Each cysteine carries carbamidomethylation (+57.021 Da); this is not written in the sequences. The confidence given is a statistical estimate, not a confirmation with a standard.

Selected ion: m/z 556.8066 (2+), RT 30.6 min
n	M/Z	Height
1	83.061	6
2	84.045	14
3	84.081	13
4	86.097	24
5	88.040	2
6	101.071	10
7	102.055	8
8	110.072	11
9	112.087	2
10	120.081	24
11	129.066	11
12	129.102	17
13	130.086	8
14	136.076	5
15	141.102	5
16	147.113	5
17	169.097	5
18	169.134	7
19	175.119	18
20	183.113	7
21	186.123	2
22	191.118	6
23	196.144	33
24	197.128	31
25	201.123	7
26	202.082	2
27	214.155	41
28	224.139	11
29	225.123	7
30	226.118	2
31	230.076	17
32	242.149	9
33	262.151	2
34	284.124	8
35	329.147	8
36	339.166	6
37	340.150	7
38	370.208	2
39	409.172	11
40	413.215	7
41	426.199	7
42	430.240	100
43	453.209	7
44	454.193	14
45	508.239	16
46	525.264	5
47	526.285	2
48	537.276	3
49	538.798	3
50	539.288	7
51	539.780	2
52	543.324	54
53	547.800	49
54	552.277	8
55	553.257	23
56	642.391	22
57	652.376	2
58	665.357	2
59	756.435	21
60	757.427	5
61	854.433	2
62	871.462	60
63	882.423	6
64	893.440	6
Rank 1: QIDNVLPASR (prob. 99%)
Mods: none | Chemical formula: C47H81N15O16 | Calculated mass: 1111.5986 Da | Precursor error: +0.1 ppm | Share of listed intensity explained: 66% | Bond coverage: 7 of 9 | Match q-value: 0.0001 | Organism: Toxoplasma gondii | Observed mass: 1111.599 Da | Residues the ladder does not order: Q1-I2, P7-A8
Marked peaks:
y(1)+ +R	175.119
y(2)+ +S	262.151
y(4)+ +PA	430.240
y(5)+ +L	543.324
y(6)+ +V	642.391
y(7)+ +N	756.435
y(8)+ +D	871.462
b(2)+ +QI	242.149
y(4)-NH3+	413.215
y(7)-NH3++	370.208
y(8)-NH3+	854.433
b(2)-H2O+	224.139
b(2)-NH3+	225.123
b(3)-H2O+	339.166
b(3)-NH3+	340.150
b(4)-H2O+	453.209
b(4)-NH3+	454.193
b(5)-H2O+	552.277
b(5)-NH3+	553.257
b(6)-H2O+	665.357
a(1)+	101.071
a(2)+	214.155
parent-H2O++	547.800
int. PA-CO	141.102
int. PA	169.097
int. DN-CO	202.082
int. DN	230.076
int. DNV	329.147
immonium Q-NH3	84.045
immonium L/I	86.097
immonium D	88.040
immonium R-NH3	112.087

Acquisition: The sample was prepared from Toxoplasma gondii GT1. Peptides were produced with trypsin as the protease. Tandem mass spectra were obtained on Q Exactive Plus.